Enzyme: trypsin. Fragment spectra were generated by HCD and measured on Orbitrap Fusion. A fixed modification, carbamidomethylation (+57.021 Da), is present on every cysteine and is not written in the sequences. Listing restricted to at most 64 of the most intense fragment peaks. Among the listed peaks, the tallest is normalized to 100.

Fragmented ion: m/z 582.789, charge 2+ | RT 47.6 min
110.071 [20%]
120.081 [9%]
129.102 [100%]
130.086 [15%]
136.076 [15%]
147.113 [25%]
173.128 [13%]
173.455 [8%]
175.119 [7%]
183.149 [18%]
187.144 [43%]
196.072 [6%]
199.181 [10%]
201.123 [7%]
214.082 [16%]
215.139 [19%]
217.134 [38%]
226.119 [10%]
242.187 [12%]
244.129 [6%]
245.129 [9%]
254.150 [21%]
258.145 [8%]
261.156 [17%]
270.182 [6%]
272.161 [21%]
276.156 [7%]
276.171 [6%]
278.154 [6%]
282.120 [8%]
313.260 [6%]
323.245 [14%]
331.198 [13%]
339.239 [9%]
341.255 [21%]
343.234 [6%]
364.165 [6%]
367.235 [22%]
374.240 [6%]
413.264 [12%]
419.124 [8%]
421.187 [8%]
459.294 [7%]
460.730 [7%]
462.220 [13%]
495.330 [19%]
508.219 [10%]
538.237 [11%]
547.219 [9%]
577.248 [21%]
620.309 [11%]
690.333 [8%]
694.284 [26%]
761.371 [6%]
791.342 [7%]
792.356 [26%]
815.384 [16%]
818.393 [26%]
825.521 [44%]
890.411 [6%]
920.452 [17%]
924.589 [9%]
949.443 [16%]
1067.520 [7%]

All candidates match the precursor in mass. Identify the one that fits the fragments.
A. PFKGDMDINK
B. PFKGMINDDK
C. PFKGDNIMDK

A

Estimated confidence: 99%
Explained peaks: y1-H2O 129.102, a2 217.134, y7 792.356, y1 147.113, y2 261.156, y8 920.452, y1-NH3 130.086, y5 620.309, imm. F 120.081, b2 245.129, internal-GDMD 419.124, b7 791.342, y8++ 460.730, y9 1067.520, y3 374.240, y2-NH3 244.129